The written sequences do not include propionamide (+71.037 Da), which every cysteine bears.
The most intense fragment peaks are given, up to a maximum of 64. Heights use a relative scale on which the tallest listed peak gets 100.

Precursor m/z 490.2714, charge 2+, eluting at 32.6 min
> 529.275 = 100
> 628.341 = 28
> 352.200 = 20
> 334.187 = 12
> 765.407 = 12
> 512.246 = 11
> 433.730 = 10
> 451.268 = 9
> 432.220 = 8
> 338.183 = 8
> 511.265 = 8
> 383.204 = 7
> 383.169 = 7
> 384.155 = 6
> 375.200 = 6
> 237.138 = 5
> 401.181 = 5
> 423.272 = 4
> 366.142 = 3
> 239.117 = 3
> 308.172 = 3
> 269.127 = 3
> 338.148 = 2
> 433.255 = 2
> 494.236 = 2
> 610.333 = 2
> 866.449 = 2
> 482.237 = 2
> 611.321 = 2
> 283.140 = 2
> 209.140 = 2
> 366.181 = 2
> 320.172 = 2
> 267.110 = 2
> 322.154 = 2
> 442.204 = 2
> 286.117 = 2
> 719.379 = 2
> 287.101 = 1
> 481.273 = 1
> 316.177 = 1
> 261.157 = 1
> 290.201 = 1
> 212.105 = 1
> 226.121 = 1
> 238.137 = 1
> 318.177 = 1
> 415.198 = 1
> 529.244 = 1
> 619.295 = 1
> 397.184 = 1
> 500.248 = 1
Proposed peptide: ITHVPGGGNK
Est. probability: 99%
Close rivals: none found
Mods: none | Molecular formula: C42H70N14O13 | Precursor mass error: +3.6 ppm | Backbone bonds with an ion: 8 of 9 | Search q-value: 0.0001 | From protein: Microtubule-associated protein tau (MAPT, P10636) | Protein positions: 677-686 | Organism: Homo sapiens | Precursor neutral mass: 978.528 Da
Explained peaks:
212.105,internal-PGG
239.117,internal-TH
261.157,y2
269.127,internal-PGGG
286.117,internal-GGGN
318.177,y3
320.172,internal-THV-18
334.187,b3-18
338.183,internal-THV
352.200,b3
375.200,y4
383.169,internal-PGGGN
383.204,y8^2
415.198,y5-17
423.272,a4
432.220,y5
433.255,b4-18
433.730,y9^2
451.268,b4
481.273,p-18^2
512.246,y6-17
529.275,y6
611.321,y7-17
628.341,y7
719.379,b8
765.407,y8
866.449,y9

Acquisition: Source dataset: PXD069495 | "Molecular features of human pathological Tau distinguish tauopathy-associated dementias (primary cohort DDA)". Derived from Homo sapiens. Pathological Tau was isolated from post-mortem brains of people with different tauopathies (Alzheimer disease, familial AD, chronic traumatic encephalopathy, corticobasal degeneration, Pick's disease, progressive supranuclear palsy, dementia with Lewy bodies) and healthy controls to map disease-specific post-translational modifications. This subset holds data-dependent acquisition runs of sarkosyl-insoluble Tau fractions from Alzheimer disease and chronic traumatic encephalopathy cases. Experimental condition: material: cerebral cortex; clinical group: Alzheimer disease; extract: sarkosyl-insoluble fraction. The proteins underwent trypsin digestion. Source instrument: timsTOF Pro.